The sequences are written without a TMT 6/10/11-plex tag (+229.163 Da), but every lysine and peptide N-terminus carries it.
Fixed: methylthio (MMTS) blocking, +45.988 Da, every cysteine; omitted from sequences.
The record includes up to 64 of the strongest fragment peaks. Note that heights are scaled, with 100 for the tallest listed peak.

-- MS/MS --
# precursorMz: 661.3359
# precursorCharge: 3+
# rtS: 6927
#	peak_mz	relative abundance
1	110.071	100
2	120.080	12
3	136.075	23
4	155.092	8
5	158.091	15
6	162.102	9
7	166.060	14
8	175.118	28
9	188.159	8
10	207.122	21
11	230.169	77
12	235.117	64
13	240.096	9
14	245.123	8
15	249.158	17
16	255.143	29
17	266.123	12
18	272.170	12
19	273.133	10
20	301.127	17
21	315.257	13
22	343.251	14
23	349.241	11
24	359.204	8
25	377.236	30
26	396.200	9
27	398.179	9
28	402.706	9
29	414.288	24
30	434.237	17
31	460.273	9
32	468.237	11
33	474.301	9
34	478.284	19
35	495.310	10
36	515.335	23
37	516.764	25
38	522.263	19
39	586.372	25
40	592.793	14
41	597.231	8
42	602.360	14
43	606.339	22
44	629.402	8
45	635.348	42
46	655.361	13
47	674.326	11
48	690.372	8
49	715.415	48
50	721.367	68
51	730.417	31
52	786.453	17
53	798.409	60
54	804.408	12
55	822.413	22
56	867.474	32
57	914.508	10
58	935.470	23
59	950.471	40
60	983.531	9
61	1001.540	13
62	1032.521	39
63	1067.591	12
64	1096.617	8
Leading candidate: FTQDTQPHYIYSPR
Confidence: 99%
Mods: only the fixed ones
Monoisotopic mass: 1980.9897 Da
Error: -1.9 ppm
Explained intensity: 66%
Residues whose order the peaks leave open: none
Annotation: 175.118 y(1); 272.170 y(2); 359.204 y(3); 522.263 y(4); 635.348 y(5); 798.409 y(6); 935.470 y(7); 468.237 y(7)^2+; 1032.521 y(8); 516.764 y(8)^2+; 377.236 b(1); 478.284 b(2); 606.339 b(3); 721.367 b(4); 822.413 b(5); 950.471 b(6); 592.793 b(8)^2+; 674.326 b(9)^2+; 158.091 y(1)-17; 255.143 y(2)-17; 460.273 b(2)-18; 804.408 b(5)-18; 349.241 a(1); 207.122 int(PH-28); 235.117 int(PH); 273.133 int(HY-28); 301.127 int(HY); 398.179 int(PHY); 110.071 H immonium; 120.080 F immonium; 136.075 Y immonium; 230.169 tag ion

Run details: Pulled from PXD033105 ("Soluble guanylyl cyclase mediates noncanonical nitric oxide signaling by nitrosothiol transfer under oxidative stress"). Species listed for the study: Mus musculus and Rattus norvegicus. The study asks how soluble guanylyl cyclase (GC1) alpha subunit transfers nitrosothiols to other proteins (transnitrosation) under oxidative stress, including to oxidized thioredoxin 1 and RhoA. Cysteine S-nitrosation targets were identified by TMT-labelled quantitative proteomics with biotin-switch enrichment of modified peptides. Digestion protease: trypsin. The instrument was Q Exactive HF.